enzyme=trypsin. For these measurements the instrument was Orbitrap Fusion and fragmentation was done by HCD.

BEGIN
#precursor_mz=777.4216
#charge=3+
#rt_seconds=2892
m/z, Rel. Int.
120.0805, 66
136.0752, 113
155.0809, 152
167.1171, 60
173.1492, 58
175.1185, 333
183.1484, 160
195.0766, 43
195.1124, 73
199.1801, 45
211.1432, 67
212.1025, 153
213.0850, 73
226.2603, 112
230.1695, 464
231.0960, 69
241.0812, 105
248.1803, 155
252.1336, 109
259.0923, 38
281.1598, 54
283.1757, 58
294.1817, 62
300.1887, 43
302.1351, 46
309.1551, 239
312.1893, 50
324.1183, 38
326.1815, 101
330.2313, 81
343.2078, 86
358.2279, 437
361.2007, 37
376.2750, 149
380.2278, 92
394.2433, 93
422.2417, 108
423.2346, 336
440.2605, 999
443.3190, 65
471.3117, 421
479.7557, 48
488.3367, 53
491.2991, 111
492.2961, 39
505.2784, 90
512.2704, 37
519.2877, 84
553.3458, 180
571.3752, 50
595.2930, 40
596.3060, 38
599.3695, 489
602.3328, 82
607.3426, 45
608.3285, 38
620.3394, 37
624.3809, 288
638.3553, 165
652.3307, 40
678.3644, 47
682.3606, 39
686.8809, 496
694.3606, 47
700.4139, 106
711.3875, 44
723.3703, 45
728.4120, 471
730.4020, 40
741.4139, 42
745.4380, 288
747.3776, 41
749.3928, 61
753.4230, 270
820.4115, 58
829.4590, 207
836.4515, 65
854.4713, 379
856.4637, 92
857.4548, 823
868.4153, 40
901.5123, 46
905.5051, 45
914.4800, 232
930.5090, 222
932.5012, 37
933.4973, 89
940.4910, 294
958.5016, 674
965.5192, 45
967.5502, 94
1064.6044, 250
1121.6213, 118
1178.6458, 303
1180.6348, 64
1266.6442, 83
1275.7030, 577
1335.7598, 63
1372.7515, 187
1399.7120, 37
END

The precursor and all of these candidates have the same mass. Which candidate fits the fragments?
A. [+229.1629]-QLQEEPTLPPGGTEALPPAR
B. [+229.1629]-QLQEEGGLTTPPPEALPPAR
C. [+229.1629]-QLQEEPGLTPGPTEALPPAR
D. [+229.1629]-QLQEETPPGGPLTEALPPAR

Answer: D
Matched b and y ions per candidate: 14 for A, 12 for B, 12 for C and 22 for D.

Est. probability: 99%
Identified fragments: y1 (175.1185); y3 (343.2078); y4 (440.2605); y5 (553.3458); y6 (624.3809); y7 (753.4230); y8 (854.4713); y9 (967.5502); y10 (1064.6044); y11 (1121.6213); y12 (1178.6458); y13 (1275.7030); y13^2 (638.3553); y14 (1372.7515); y14^2 (686.8809); b1 (358.2279); b2 (471.3117); b3 (599.3695); b4 (728.4120); b5 (857.4548); b6 (958.5016); b10 (1266.6442); y3-NH3 (326.1815); y4-NH3 (423.2346); y14-NH3^2 (678.3644); b4-NH3 (711.3875); b6-H2O (940.4910); a1 (330.2313); a2 (443.3190); a3 (571.3752); a4 (700.4139); a5 (829.4590); a6 (930.5090); internal PG (155.0809); internal PP-CO (167.1171); internal PL-CO (183.1484); internal PP (195.1124); internal PL (211.1432); internal PGG (212.1025); internal ET-H2O (213.0850); internal ET (231.0960); internal EE-H2O (241.0812); internal PPG (252.1336); internal EE (259.0923); internal PLT-H2O (294.1817); internal TEA (302.1351); internal PPGG (309.1551); internal PLT (312.1893); internal PGGPL (422.2417); internal PLTEA (512.2704); internal PPGGPL (519.2877); intact tag (230.1695)